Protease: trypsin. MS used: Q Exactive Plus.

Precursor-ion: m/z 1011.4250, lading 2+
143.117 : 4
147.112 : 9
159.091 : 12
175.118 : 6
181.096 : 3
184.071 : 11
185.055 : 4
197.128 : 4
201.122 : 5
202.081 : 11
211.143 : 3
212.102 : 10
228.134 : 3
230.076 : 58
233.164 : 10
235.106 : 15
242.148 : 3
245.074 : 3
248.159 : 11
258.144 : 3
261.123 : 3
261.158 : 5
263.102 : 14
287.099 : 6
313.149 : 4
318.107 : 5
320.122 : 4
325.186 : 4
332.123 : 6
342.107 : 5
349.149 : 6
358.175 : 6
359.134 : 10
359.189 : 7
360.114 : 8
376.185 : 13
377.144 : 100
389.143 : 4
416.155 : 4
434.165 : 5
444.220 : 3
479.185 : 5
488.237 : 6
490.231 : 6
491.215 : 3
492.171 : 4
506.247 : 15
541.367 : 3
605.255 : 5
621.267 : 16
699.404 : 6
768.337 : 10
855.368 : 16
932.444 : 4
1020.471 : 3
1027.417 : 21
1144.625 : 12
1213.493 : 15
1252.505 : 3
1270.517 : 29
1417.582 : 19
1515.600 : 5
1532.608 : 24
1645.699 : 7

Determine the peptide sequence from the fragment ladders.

Precursor m/z 1011.4250, charge 2+, neutral mass 2020.835 Da.

In the y series, reading runs from the C-terminus and begins at water plus a proton (19.018):
y1 147.112: +128.094 = K
y2 248.159: +101.047 = T
y4 506.247: +258.088 = maybe E + E
y5 621.267: +115.020 = D
y6 768.337: +147.070 = F
y7 855.368: +87.031 = S
y8 1027.417: +172.049 = D(+57.02)
y9 1213.493: +186.076 = W
y10 1270.517: +57.024 = G
y11 1417.582: +147.065 = F
y12 1532.608: +115.026 = D
y13 1645.699: +113.091 = L/I
Final y -> MH+: 376.14 = an unassigned stretch

The b ladder begins at 1.007 (a proton) and is read from the N-terminus:
b2 230.076: +229.069 = possibly D + N (order not shown)
b3 377.144: +147.068 = F
b4 490.231: +113.087 = L/I
b5 605.255: +115.024 = D

Sequence with mass gaps: {229.069}FLDFGWD(cam)SFD{258.088}TK. L stands for leucine or isoleucine, which have the same mass.

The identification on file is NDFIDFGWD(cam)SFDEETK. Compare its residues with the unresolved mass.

ND accounts for the 229.069 gap (calc. 229.070).
EE accounts for the 258.088 gap (calc. 258.085).
Its calculated mass is 2020.833 Da, and the precursor gives 2020.835.

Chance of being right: 0.90
Matched peaks:
  147.112 y1
  159.091 imm(W)
  202.081 a2
  230.076 b2
  233.164 internal-FI-CO
  235.106 internal-SF
  245.074 internal-DE
  248.159 y2
  261.158 internal-FI
  263.102 internal-DF
  320.122 internal-DFG
  349.149 a3
  359.134 b3-H2O
  359.189 y3-H2O
  360.114 b3-NH3
  376.185 internal-DFI
  377.144 b3
  416.155 internal-GWD(cam)
  488.237 y4-H2O
  490.231 b4
  491.215 internal-DFID
  506.247 y4
  605.255 b5
  621.267 y5
  768.337 y6
  855.368 y7
  1027.417 y8
  1213.493 y9
  1252.505 y10-H2O
  1270.517 y10
  1417.582 y11
  1515.600 y12-NH3
  1532.608 y12
  1645.699 y13